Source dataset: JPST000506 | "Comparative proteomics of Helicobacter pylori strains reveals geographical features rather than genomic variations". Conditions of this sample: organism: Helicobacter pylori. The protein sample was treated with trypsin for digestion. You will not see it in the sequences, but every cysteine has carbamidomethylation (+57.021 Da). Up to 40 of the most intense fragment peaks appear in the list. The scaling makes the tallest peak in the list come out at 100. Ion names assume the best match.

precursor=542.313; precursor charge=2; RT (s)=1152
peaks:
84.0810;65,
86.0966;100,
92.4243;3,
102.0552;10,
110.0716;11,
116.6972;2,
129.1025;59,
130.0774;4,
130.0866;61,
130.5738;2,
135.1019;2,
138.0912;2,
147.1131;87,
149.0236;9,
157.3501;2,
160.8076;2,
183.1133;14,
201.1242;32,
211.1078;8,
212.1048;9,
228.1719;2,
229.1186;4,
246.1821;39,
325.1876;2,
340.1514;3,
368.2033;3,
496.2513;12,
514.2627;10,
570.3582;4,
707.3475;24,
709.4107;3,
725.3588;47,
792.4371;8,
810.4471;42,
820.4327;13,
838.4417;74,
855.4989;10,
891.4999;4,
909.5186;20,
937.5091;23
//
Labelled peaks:
  147.11 y1 +K
  246.18 y2 +V
  570.36 y5 +PNI
  855.50 y7 +ER
  229.12 b2 +EV
  514.26 b4 +ER
  725.36 b6 +PN
  838.44 b7 +I
  937.51 b8 +V
  129.10 y1-H2O
  130.09 y1-NH3
  228.17 y2-H2O
  211.11 b2-H2O
  340.15 b3-H2O
  496.25 b4-H2O
  707.35 b6-H2O
  820.43 b7-H2O
  102.06 a1
  201.12 a2
  810.45 a7
  909.52 a8
  212.10 int(PN)
  325.19 int(PNI)
  368.20 int(RPN)
  84.08 imm. K-NH3
  86.10 imm. L/I
Ranking: {"EVERPNIVK": "confident, 99%"}
Modified residues: none
Explained intensity: 92%
Cleavages seen: 5 of 8
From protein: Transcription elongation factor GreA (greA, P64275)
Order taken from the database: E1-V2, E3-R4, P5-N6